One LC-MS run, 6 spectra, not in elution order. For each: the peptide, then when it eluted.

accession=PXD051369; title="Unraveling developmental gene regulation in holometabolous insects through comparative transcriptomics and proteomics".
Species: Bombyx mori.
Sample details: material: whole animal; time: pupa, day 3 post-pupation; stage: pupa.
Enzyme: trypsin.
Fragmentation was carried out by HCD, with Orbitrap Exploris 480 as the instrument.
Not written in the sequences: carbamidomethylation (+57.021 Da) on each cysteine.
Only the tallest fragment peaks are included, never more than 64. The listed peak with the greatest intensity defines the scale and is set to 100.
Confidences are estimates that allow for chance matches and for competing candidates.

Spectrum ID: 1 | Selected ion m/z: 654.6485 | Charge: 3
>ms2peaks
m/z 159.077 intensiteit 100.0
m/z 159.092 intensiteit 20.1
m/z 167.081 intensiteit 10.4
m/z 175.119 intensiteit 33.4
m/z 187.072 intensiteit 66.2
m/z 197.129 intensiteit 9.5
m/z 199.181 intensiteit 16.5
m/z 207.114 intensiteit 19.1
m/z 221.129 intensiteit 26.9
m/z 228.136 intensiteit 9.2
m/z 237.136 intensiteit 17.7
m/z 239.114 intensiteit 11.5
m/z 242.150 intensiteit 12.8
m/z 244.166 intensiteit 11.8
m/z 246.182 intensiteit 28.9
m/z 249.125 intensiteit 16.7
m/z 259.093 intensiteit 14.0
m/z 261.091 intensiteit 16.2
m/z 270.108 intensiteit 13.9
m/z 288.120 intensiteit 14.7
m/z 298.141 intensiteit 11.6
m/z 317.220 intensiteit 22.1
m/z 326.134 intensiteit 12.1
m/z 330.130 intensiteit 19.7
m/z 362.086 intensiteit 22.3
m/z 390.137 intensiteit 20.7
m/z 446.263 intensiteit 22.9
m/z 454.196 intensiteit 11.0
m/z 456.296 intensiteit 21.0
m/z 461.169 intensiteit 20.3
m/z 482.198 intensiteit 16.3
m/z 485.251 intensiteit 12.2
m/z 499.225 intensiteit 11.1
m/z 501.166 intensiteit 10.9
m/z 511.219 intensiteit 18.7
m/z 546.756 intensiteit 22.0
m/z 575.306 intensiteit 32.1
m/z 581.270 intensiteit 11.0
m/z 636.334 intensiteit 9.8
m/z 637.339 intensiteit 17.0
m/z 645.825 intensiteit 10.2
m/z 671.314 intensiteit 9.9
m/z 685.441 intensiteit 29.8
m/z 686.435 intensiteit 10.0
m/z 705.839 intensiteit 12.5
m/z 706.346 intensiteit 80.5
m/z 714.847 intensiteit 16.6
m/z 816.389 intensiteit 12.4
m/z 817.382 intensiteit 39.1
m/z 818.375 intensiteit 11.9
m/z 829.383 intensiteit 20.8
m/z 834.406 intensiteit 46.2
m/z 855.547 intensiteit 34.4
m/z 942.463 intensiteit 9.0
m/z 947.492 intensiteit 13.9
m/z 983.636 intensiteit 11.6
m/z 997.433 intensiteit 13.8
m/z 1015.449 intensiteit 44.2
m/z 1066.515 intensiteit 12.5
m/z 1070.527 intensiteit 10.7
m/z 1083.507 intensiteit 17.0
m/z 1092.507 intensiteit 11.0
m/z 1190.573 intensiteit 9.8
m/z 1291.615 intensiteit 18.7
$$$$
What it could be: {"GETFVHTNELQMEEAVK": 0.99}
Fragment assignments: a2 at 159.077 | y6 at 706.346 | b2 at 187.072 | y7 at 834.406 | b9 at 1015.449 | y7-NH3 at 817.382 | y5 at 575.306 | y2 at 246.182 | internal TF-CO at 221.129 | y4 at 446.263 | y3 at 317.220 | internal MEE at 390.137 | internal MEEA at 461.169 | internal EEA at 330.130 | y11 at 1291.615 | internal VH at 237.136 | internal TF at 249.125 | y12++ at 714.847 | internal HTNE at 482.198 | internal ME at 261.091 | b3 at 288.120 | internal EE at 259.093 | y8 at 947.492 | b3-H2O at 270.108 | b9-H2O at 997.433 | internal LQ at 242.150 | y12-H2O++ at 705.839 | y7-H2O at 816.389 | internal TFVH at 485.251 | internal HT at 239.114 | b9-H2O++ at 499.225 | b6 at 671.314 | y10 at 1190.573
Elution time: 69.8 minutes

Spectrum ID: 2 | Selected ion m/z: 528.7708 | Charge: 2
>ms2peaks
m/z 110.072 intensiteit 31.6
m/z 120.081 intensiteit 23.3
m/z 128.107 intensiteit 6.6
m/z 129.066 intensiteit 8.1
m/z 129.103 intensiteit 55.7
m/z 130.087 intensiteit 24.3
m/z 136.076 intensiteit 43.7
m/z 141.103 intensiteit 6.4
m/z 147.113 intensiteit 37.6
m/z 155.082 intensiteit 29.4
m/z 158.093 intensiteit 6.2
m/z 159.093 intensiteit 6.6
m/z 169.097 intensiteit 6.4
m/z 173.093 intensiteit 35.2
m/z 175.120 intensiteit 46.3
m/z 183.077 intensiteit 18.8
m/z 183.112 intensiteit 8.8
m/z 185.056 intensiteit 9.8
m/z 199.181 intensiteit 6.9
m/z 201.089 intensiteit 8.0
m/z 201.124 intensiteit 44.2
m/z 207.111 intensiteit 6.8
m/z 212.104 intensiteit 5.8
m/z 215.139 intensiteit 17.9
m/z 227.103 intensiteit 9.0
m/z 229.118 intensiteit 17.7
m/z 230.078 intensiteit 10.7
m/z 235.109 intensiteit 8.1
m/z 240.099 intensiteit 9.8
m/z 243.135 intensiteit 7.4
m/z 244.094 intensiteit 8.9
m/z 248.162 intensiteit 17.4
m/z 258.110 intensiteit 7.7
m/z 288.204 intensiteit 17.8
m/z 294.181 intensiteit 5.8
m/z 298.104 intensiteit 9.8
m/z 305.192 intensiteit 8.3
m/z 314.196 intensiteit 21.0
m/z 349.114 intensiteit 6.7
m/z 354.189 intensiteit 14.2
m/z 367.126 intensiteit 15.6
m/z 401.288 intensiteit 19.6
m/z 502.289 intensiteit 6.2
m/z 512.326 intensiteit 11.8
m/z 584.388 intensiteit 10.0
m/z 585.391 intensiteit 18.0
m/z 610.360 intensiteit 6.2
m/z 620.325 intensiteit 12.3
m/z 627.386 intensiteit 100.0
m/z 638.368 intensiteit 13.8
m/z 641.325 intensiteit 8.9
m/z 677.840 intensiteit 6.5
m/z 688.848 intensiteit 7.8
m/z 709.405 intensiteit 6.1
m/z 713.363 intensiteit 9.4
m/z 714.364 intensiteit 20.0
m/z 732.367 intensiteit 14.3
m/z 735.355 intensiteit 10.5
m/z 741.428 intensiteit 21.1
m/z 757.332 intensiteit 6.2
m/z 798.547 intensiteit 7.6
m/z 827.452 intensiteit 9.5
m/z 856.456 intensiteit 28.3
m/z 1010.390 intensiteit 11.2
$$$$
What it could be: {"EADNPELLR": 0.99}
Fragment assignments: y5 at 627.386 | y1 at 175.120 | a2 at 173.093 | y7 at 856.456 | y6 at 741.428 | y5++ at 314.196 | y3 at 401.288 | b2-H2O at 183.077 | y2 at 288.204 | y4-H2O at 512.326 | b3-H2O at 298.104 | y5-H2O++ at 305.192 | b2 at 201.089 | y1-NH3 at 158.093 | y5-NH3 at 610.360
Elution time: 49.1 minutes

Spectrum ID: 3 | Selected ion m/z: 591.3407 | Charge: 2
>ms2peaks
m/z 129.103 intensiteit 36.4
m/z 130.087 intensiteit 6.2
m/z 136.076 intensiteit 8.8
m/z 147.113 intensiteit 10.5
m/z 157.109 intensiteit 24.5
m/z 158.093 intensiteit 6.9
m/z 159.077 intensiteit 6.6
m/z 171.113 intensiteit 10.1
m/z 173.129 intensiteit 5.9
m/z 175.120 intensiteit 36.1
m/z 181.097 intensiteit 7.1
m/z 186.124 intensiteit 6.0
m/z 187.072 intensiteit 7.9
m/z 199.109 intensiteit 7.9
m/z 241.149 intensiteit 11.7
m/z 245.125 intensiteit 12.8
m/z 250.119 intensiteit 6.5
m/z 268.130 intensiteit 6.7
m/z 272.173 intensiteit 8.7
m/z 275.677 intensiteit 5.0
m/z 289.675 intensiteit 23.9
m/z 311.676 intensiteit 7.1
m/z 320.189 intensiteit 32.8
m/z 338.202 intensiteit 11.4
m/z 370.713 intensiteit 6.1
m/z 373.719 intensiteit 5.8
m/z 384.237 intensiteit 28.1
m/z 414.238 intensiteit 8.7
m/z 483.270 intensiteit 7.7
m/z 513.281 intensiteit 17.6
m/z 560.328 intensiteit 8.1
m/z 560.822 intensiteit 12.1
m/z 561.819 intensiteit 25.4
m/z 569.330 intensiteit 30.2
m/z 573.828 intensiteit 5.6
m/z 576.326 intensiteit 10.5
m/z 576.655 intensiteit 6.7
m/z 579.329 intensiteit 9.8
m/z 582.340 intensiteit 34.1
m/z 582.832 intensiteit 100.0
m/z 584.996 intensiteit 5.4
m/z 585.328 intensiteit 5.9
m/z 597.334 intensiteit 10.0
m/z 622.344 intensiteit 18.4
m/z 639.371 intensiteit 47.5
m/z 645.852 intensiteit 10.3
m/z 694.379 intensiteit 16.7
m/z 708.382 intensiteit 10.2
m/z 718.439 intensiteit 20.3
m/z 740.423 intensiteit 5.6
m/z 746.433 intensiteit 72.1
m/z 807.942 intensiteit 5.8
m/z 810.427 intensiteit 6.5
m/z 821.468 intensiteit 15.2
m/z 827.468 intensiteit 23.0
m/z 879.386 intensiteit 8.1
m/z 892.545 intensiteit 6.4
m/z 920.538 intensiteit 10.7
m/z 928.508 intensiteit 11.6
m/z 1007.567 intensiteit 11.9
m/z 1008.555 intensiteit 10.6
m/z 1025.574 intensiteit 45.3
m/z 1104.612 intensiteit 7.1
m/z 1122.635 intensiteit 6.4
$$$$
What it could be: {"RPTPQAGLVSR": 0.99}
Fragment assignments: precursor-NH3++ at 582.832 | y10 at 1025.574 | y1 at 175.120 | precursor-H2O++ at 582.340 | y1-H2O at 157.109 | y8 at 827.468 | y10++ at 513.281 | b8 at 821.468 | y2-NH3 at 245.125 | b10 at 1007.567 | y9 at 928.508 | b9 at 920.538 | y10-NH3 at 1008.555 | b7 at 708.382 | y8++ at 414.238 | y1-NH3 at 158.093 | y6-NH3 at 585.328
Elution time: 34.8 minutes

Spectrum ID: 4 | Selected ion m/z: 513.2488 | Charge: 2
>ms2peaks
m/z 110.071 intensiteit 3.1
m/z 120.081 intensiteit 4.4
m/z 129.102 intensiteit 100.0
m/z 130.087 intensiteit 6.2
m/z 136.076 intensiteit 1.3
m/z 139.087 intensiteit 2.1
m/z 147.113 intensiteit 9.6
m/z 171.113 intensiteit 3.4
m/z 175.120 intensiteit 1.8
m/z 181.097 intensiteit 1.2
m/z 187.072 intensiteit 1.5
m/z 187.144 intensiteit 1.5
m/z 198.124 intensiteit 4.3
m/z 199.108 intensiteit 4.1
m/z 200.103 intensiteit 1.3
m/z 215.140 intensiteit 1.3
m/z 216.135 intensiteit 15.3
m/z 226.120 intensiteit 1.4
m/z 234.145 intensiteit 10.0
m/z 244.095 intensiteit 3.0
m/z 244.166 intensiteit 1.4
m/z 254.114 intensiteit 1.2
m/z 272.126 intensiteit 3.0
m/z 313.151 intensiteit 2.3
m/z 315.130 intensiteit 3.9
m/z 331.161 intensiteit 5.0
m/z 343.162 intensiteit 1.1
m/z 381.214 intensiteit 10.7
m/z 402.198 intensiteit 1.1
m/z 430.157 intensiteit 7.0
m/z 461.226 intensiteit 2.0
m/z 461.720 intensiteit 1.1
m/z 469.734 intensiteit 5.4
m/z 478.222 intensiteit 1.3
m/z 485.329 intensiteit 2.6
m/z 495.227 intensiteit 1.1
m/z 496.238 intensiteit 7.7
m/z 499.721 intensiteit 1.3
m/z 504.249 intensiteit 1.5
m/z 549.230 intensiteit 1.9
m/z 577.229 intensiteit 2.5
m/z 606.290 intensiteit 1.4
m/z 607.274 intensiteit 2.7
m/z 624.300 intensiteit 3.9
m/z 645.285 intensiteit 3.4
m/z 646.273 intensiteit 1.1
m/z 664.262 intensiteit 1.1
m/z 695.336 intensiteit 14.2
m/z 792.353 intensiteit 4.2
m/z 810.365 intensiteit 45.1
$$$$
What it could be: {"SKDAQDFSK": 0.99}
Fragment assignments: y1-H2O at 129.102 | y7 at 810.365 | b2 at 216.135 | y6 at 695.336 | y3 at 381.214 | y2 at 234.145 | y1 at 147.113 | y4 at 496.238 | internal DAQD at 430.157 | y1-NH3 at 130.087 | y8++ at 469.734 | b3 at 331.161 | immonium F at 120.081 | b2-H2O at 198.124 | b7 at 792.353 | b2-NH3 at 199.108 | internal DAQ at 315.130 | y5 at 624.300 | b6 at 645.285 | internal QD at 244.095 | y5-NH3 at 607.274 | b3-H2O at 313.151 | precursor-H2O++ at 504.249 | internal DA at 187.072 | y5-H2O at 606.290 | internal AQ at 200.103 | b4 at 402.198
Elution time: 19.5 minutes

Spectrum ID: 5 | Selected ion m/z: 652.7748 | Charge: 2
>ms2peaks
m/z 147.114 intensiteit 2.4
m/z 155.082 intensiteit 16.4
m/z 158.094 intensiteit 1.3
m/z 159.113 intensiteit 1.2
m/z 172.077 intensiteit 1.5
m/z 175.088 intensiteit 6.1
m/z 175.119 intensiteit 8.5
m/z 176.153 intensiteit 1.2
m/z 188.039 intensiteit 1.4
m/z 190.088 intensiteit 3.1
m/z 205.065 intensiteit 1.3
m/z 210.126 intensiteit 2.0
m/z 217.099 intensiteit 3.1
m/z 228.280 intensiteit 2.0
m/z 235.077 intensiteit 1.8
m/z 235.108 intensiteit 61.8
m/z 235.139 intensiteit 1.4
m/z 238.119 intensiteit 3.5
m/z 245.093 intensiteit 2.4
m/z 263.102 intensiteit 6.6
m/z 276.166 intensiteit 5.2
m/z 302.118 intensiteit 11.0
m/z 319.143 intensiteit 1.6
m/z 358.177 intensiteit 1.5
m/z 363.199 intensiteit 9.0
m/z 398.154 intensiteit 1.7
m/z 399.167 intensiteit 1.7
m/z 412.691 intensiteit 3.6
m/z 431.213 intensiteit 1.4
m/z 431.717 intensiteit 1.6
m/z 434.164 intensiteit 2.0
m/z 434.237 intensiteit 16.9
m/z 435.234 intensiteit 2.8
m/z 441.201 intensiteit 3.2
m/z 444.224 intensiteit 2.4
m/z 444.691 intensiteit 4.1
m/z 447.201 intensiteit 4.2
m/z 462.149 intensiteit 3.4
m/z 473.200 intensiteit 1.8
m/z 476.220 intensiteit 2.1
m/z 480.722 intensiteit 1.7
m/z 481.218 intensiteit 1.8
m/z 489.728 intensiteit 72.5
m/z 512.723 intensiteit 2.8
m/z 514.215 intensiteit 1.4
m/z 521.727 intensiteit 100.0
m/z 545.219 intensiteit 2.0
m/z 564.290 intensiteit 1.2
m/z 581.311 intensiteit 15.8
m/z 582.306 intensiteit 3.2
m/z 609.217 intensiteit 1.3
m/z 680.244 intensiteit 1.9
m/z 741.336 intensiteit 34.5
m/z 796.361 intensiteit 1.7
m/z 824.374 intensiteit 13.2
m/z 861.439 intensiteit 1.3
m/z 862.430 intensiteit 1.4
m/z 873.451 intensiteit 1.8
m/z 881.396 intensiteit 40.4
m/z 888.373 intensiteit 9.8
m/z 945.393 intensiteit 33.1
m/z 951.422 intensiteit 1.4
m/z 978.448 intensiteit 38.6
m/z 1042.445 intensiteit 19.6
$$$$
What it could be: {"DFPGM(ox)CFASTR": 0.99}
Fragment assignments: y9++ at 521.727 | y9-CH4SO++ at 489.728 | a2 at 235.108 | y8-CH4SO at 881.396 | y9-CH4SO at 978.448 | y6 at 741.336 | y8 at 945.393 | y9 at 1042.445 | y4 at 434.237 | internal PG at 155.082 | y5 at 581.311 | y7-CH4SO at 824.374 | internal PGM(ox) at 302.118 | y7 at 888.373 | y3 at 363.199 | y1 at 175.119 | b2 at 263.102 | y2 at 276.166 | y7++ at 444.691 | y7-CH4SO++ at 412.691 | internal PGM(ox)C at 462.149 | y8-CH4SO++ at 441.201 | y9-H2O++ at 512.723 | b2-H2O at 245.093 | y8++ at 473.200 | b4-H2O at 399.167 | y1-NH3 at 158.094 | internal GM(ox) at 205.065 | internal PGM(ox)CF at 609.217
Elution time: 68.6 minutes

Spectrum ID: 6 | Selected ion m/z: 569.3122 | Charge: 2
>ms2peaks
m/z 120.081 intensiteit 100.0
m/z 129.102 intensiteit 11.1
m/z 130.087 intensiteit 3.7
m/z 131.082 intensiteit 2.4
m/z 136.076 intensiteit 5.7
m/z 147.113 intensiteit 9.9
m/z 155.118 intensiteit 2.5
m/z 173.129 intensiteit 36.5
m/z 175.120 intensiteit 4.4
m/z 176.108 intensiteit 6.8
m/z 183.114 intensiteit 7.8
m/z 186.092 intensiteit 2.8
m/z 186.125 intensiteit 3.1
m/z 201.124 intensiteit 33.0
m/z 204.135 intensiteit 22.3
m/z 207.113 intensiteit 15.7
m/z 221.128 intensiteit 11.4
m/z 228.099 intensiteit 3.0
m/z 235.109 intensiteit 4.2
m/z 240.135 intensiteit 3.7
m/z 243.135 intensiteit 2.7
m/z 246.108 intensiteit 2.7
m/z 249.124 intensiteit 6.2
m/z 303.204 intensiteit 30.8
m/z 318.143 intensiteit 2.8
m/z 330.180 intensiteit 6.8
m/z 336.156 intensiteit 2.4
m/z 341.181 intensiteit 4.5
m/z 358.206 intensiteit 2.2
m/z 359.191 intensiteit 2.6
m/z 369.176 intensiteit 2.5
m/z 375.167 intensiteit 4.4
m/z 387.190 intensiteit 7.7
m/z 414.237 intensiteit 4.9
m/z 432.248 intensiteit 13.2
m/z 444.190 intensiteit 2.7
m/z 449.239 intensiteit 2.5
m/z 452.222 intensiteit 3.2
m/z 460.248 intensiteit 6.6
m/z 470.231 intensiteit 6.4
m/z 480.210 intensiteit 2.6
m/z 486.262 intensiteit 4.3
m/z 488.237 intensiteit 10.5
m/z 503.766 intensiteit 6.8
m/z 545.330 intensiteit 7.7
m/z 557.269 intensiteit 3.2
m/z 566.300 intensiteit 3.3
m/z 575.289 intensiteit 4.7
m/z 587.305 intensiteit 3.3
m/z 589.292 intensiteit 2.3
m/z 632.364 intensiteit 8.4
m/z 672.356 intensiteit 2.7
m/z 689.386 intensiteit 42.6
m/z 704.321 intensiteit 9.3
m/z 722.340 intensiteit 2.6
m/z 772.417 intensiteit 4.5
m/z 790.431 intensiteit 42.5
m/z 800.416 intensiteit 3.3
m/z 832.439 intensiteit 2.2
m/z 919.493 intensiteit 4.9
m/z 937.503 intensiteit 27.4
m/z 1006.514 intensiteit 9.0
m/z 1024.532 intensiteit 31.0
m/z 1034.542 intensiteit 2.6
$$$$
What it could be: {"ISFTGSLEVGK": 0.99}
Fragment assignments: immonium F at 120.081 | y7 at 689.386 | y8 at 790.431 | a2 at 173.129 | b2 at 201.124 | y10 at 1024.532 | y3 at 303.204 | y9 at 937.503 | y2 at 204.135 | internal SF-CO at 207.113 | y4 at 432.248 | internal FT-CO at 221.128 | y1-H2O at 129.102 | y1 at 147.113 | y10-H2O at 1006.514 | y6 at 632.364 | b2-H2O at 183.114 | y5 at 545.330 | internal GSLE at 387.190 | y10-H2O++ at 503.766 | b3-H2O at 330.180 | y9-H2O++ at 460.248 | internal FT at 249.124 | y4-H2O at 414.237 | y9-H2O at 919.493 | b6-H2O at 575.289 | y8-H2O at 772.417 | internal SF at 235.109 | y1-NH3 at 130.087 | y2-H2O at 186.125 | internal TGS-H2O at 228.099 | internal SFT-H2O at 318.143 | internal TGS at 246.108 | y7-NH3 at 672.356 | internal LE at 243.135 | internal TGSL at 359.191 | b4 at 449.239 | internal SFT at 336.156
Elution time: 77.7 minutes